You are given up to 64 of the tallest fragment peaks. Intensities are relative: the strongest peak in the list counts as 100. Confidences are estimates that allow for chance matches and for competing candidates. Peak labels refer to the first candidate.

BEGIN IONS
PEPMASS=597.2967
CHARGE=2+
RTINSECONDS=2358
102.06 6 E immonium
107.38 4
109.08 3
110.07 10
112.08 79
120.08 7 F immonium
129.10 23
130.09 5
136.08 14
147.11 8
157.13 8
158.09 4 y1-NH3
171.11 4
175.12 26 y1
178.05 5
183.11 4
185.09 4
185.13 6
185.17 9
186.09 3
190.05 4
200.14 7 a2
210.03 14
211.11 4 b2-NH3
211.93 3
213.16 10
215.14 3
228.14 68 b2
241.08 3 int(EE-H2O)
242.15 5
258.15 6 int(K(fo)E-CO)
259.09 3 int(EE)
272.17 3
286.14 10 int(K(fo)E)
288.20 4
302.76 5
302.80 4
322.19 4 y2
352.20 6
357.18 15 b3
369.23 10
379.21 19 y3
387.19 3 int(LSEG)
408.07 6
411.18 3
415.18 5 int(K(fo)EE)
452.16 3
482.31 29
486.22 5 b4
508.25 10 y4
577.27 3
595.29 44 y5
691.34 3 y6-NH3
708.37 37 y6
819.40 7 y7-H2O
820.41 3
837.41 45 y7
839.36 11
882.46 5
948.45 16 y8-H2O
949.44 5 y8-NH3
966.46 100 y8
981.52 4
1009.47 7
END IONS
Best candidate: AK(fo)EELSEGFR, probability 55% or (fo)-AKEELSEGFR, probability 35%
The doubt is over which residue is modified.
From protein: Trimeric intracellular cation channel type A (Tmem38a, A6ZIQ8)
Protein's organism: Rattus norvegicus
Neutral mass: 1192.579 Da

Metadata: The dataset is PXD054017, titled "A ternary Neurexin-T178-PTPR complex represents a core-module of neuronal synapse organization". Species in the dataset: Mus musculus and Rattus norvegicus. Enzyme: trypsin. The fragmentation method was HCD.